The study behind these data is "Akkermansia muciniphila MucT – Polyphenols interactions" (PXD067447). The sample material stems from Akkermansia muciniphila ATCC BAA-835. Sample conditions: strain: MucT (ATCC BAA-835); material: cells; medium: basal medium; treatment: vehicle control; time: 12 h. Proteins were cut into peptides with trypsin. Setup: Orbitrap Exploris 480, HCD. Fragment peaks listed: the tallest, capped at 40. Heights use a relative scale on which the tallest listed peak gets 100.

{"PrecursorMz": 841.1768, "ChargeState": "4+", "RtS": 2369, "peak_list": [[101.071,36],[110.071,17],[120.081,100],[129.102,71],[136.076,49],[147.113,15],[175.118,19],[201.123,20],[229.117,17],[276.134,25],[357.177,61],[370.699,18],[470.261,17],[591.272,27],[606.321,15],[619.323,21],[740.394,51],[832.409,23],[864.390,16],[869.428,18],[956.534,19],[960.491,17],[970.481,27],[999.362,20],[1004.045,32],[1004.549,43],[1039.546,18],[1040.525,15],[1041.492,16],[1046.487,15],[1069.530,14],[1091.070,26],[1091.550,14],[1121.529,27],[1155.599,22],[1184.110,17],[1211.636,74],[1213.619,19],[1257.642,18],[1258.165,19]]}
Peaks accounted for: 175.118 [y1]; 740.394 [y6]; 370.699 [y6++]; 869.428 [y7]; 970.481 [y8]; 1004.045 [y17++]; 1155.599 [y20++]; 1184.110 [y21++]; 1257.642 [y22++]; 276.134 [b3]; 101.071 [a2]; 201.123 [internal VT]; 110.071 [immonium H]; 120.081 [immonium F]; 136.076 [immonium Y]; 1004.549 [y17++ 13C]
Proposed peptides:
1. GAFQETDVFGMTAPIVKHSYLVTEPEELPR (0.90)
Modifications: none | Precursor mass error: +2.4 ppm | Intensity explained: 46% | Cleavages seen: 9 of 29 | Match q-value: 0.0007 | Residues the ladder does not order: G1-F3, Q4-V8, M11-A13, P14-V22, P25-P29